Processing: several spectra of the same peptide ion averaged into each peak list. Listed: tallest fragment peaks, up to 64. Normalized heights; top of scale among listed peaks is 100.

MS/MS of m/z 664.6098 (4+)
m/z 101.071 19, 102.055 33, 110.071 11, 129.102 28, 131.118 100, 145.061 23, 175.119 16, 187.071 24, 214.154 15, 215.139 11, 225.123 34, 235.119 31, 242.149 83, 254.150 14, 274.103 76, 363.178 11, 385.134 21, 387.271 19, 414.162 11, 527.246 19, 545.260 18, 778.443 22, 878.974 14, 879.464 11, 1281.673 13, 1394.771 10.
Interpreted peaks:
| m/z | ion |
|---|---|
| 175.12 | y1 |
| 387.27 | y3 |
| 778.44 | y6 |
| 1281.67 | y10 |
| 1394.77 | y11 |
| 878.97 | y14²⁺ |
| 242.15 | b2 |
| 225.12 | b2-NH3 |
| 214.15 | a2 |
| 274.10 | SGE internal |
| 363.18 | PHQ internal |
| 101.07 | imm(Q) |
| 102.06 | imm(E) |
| 110.07 | imm(H) |
| 879.46 | y14²⁺ M+1 |
Peptide call: IQSGELSAIPHQLIM(ox)DKIYDVLR (high, 90%)
Chemical formula: C118H195N31O36S
Intensity explained: 56%
Bond coverage: 7 of 22
Residues whose order the peaks leave open: I1-Q2, S3-I9, P10-Q12, I14-K17, I18-D20, V21-L22

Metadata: Biological source: Escherichia coli. Fragmentation method: HCD.